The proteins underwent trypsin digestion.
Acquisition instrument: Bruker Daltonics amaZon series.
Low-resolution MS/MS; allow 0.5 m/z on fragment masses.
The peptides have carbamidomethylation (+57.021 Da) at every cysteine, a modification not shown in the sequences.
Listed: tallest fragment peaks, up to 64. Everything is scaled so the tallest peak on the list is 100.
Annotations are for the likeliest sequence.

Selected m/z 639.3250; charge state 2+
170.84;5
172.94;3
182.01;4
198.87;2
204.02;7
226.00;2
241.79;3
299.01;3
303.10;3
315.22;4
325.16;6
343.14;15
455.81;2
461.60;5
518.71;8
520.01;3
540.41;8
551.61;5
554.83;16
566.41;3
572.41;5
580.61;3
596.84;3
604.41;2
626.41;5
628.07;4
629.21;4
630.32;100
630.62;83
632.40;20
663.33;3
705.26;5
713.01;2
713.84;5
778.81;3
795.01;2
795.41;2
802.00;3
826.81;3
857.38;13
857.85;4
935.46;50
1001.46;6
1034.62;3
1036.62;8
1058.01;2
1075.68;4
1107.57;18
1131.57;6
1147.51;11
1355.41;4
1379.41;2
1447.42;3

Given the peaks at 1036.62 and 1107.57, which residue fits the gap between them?
Measured gap 70.95 versus residue mass 71.04: a match to alanine (A).

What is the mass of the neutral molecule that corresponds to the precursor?
M = (m/z − 1.00728) × 2 = 1276.635 Da.

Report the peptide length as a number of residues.
13 residues.

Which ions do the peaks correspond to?
204.02 is y2; 303.10 is y3; 315.22 is a4; 325.16 is b4-18; 343.14 is b4; 630.32 is prec-18(2+); 705.26 is y7-18; 857.38 is b9-17; 935.46 is y9; 1036.62 is y10; 1107.57 is y11; 1131.57 is b12

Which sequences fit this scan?
#1 AVATPDMMGTVGK, probability 99%

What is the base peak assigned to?
m/z 630.32 is due to prec-18(2+), that is, the whole peptide after loss of water.

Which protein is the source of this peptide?
Large ribosomal subunit protein uL1 (rplA, A0A975BHK9), residues 115 to 127.